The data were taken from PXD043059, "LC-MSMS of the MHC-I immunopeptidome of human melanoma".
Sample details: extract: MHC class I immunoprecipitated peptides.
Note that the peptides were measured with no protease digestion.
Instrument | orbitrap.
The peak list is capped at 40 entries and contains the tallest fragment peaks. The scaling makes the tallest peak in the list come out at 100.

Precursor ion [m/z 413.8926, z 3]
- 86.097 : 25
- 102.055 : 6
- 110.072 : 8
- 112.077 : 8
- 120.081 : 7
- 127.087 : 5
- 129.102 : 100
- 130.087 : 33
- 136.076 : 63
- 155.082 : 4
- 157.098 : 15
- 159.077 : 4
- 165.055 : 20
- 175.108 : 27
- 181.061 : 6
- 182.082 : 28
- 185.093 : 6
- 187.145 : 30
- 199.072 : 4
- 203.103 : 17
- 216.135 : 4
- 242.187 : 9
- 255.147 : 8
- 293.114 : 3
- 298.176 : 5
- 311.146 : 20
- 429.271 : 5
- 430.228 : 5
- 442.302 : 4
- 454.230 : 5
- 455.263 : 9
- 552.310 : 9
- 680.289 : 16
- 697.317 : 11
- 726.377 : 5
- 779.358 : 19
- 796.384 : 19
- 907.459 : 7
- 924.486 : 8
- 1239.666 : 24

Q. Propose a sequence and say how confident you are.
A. TTIKVSKDGQY
Conf.: 0.99

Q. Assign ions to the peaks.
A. 182.08 (y1+), 697.32 (y6+), 796.38 (y7+), 924.49 (y8+), 203.10 (b2+), 293.11 (y2-NH3+), 680.29 (y6-NH3+), 779.36 (y7-NH3+), 907.46 (y8-NH3+), 454.23 (y8-NH3++), 185.09 (b2-H2O+), 298.18 (b3-H2O+), 175.11 (a2+), 1239.67 (parent+), 216.14 (int(SK)), 242.19 (int(IK)), 430.23 (int(VSKD)), 442.30 (int(TIKV)), 86.10 (immonium L/I), 136.08 (immonium Y)

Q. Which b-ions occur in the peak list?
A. b2.

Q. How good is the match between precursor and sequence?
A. From the calculated m/z, 413.8908, an error of +4.3 ppm follows.